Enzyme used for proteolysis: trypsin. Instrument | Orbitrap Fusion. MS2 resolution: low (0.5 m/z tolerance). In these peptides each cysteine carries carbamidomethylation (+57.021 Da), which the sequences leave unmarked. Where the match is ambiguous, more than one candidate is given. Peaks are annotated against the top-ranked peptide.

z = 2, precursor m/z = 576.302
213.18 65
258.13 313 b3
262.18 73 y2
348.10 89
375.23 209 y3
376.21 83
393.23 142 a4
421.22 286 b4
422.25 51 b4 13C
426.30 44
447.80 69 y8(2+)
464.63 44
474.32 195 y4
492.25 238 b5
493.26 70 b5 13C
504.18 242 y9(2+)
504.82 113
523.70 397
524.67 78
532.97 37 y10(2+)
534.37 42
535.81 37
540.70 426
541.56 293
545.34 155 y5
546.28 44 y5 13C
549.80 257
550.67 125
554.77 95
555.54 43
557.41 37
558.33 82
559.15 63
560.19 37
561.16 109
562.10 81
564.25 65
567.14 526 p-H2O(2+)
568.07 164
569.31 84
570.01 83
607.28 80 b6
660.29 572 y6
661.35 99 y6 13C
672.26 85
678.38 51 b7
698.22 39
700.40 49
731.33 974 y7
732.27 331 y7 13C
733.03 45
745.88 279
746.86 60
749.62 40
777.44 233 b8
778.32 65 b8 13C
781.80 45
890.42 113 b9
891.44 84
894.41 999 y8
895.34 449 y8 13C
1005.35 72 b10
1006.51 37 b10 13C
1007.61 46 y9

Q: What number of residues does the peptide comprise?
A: Residues: 11.

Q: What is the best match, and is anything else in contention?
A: {"SGLYADAVLDK": "very strong"}